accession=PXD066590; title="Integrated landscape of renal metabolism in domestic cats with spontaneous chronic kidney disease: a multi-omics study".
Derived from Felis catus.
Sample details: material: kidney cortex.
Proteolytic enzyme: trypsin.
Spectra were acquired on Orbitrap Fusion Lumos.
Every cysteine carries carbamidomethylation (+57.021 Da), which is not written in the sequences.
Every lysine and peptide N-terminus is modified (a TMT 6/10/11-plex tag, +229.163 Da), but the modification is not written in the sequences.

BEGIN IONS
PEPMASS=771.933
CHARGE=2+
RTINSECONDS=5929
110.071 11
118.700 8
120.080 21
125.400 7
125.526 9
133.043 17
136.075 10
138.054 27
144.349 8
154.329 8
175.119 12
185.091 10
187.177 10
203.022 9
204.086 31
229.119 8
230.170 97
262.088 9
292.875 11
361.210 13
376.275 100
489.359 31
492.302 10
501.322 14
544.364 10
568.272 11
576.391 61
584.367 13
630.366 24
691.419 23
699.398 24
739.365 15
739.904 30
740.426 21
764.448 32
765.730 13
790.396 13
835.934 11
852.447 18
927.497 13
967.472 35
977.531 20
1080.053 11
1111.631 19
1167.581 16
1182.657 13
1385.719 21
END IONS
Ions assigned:
* 376.275 = y1
* 230.170 = whole tag
* 576.391 = y3
* 967.472 = b6
* 489.359 = y2
* 691.419 = y4
* 852.447 = b5
* 1167.581 = b8
* 739.365 = b4
* 1182.657 = y8
* 361.210 = b1
* 136.075 = immonium Y
Likeliest peptide: MSQYLN(deam)SLK
ID confidence: 0.99
Elemental formula: C63[13C]8H117N13[15N]2O20S
Calculated monoisotopic mass: 1541.8529 Da
Explained intensity: 45%
Backbone bonds with an ion: 6 of 8
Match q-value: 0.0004
Species: Felis catus